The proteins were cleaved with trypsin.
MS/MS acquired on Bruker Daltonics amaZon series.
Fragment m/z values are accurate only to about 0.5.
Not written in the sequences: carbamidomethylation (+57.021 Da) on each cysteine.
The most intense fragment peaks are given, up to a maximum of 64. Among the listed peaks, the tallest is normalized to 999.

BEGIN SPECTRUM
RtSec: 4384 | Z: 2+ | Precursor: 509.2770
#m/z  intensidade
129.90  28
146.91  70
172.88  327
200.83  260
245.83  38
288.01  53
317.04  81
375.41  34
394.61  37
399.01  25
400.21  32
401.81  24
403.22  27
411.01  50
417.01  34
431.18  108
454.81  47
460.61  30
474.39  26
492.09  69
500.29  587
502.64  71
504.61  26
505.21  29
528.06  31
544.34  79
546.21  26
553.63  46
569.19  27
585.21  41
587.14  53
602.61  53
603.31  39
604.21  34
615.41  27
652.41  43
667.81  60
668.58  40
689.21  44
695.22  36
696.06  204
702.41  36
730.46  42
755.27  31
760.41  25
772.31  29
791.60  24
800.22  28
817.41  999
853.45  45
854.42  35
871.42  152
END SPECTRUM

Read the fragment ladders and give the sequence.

Neutral mass 1016.539 Da (precursor m/z 509.2770, 2+).

y-ion series, C-terminus onward, starting at 19.018 (water plus a proton):
y1 146.91: +127.89 = K/Q
y3 317.04: +170.13 = maybe A + V, or G + L/I; order not shown
y4 431.18: +114.14 = N
y5 544.34: +113.16 = L/I
y6 615.41: +71.07 = A
y8 817.41: +202.00 = maybe A + M, or D + S, or T + T; order not shown
Last y -> MH+ (whole peptide): 200.14 = maybe A + E, or L/I + S, or T + V; order not shown

b series, read from the N-terminus, beginning at a proton (1.007):
b2 200.83: +199.82 = maybe A + E, or L/I + S, or T + V; order not shown
b3 288.01: +87.18 = S
b4 403.22: +115.21 = D
b6 587.14: +183.92 = maybe A + L/I, or P + S; order not shown
b8 772.31: +185.17 = maybe A + N, or G + K/Q; order not shown
b9 871.42: +99.11 = V
Subtracting water and the last b ion from MH+: 128.12 = K/Q

b 772.31 plus y 317.04 differs from the neutral mass plus two protons by 70.80 = A

Reading, N- to C-terminus: [199.82]SDALNAV(K/Q) (unresolved stretches are given as masses). Leu and Ile weigh the same, so both are written L.

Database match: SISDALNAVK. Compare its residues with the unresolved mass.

199.82 Da is SI, whose residues add up to 200.116.
Its calculated mass is 1016.550 Da, and the precursor gives 1016.539.

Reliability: very high
Ion assignments:
m/z 146.91: y1
m/z 172.88: a2
m/z 200.83: b2
m/z 288.01: b3
m/z 317.04: y3
m/z 403.22: b4
m/z 431.18: y4
m/z 500.29: precursor-18^2+
m/z 544.34: y5
m/z 569.19: b6-18
m/z 587.14: b6
m/z 615.41: y6
m/z 755.27: b8-17
m/z 772.31: b8
m/z 817.41: y8
m/z 853.45: b9-18
m/z 871.42: b9